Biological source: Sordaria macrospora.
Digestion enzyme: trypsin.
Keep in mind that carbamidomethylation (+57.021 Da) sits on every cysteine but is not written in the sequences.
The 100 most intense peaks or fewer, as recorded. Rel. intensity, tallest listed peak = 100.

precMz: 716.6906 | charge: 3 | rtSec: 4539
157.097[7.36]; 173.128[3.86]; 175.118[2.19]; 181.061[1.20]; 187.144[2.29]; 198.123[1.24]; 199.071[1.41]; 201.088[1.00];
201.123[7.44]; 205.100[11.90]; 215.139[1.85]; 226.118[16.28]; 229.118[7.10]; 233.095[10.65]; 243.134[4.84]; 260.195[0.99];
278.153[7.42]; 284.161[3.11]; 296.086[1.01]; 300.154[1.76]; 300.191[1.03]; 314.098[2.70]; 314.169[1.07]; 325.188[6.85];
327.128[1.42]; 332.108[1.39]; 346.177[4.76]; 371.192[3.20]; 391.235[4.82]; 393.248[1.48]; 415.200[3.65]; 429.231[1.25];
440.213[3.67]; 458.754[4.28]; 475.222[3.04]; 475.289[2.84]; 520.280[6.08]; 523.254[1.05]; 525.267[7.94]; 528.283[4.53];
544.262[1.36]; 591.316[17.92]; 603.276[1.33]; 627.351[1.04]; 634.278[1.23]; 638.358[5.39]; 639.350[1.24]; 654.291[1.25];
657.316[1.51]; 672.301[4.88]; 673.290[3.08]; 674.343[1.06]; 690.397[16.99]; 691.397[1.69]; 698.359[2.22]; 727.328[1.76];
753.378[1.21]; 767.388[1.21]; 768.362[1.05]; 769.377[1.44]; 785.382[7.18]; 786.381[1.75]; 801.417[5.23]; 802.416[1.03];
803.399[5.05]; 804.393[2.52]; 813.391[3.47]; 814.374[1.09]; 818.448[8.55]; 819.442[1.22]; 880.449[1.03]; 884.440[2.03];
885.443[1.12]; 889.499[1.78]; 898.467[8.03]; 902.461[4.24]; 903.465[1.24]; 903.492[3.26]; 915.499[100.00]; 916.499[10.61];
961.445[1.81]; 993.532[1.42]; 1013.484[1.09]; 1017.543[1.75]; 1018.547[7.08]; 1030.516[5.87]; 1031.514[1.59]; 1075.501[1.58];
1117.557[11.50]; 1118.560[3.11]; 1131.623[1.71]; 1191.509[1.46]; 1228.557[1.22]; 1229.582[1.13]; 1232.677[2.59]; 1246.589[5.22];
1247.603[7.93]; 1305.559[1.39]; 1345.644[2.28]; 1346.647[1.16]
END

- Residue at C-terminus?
  Lysine, i.e. K.

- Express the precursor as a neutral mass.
  Computed: 2147.050 Da. Method: (m/z − 1.00728) × 3.

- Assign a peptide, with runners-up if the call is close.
  TMLEQSLVESDPQVAEIMK - confident

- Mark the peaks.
  278.15 [y2+] | 391.24 [y3+] | 520.28 [y4+] | 591.32 [y5+] | 690.40 [y6+] | 818.45 [y7+] | 915.50 [y8+] | 1030.52 [y9+] | 1117.56 [y10+] | 1246.59 [y11+] | 1345.64 [y12+] | 233.10 [b2+] | 346.18 [b3+] | 475.22 [b4+] | 603.28 [b5+] | 803.40 [b7+] | 902.46 [b8+] | 801.42 [y7-NH3+] | 898.47 [y8-NH3+] | 1229.58 [y11-NH3+] | 672.30 [b6-H2O+] | 673.29 [b6-NH3+] | 785.38 [b7-H2O+] | 884.44 [b8-H2O+] | 1013.48 [b9-H2O+] | 205.10 [a2+] | 173.13 [internal-SL-CO] | 198.12 [internal-PQ-CO] | 201.09 [internal-AE] | 201.12 [internal-SL] | 215.14 [internal-LE-CO] | 226.12 [internal-PQ] | 229.12 [internal-VE] | 243.13 [internal-LE] | 300.15 [internal-VAE] | 300.19 [internal-SLV] | 314.10 [internal-ESD-H2O] | 314.17 [internal-AEI] | 325.19 [internal-PQV] | 332.11 [internal-ESD] | 371.19 [internal-LEQ] | 429.23 [internal-SLVE] | 440.21 [internal-DPQV] | 525.27 [internal-PQVAE] | 691.40 [y6+ isotope] | 786.38 [b7-H2O+ isotope] | 802.42 [y7-NH3+ isotope] | 885.44 [b8-H2O+ isotope] | 903.47 [b8+ isotope] | 916.50 [y8+ isotope] | 1031.51 [y9+ isotope] | 1118.56 [y10+ isotope] | 1247.60 [y11+ isotope] | 1346.65 [y12+ isotope]

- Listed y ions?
  y2, y3, y4, y5, y6, y7, y8, y9, y10, y11 and y12.

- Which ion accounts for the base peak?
  The peak at m/z 915.499 is the ion y8+, which here means the last 8 residues (PQVAEIMK), charge 1+.

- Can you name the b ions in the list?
  b2, b3, b4, b5, b7 and b8.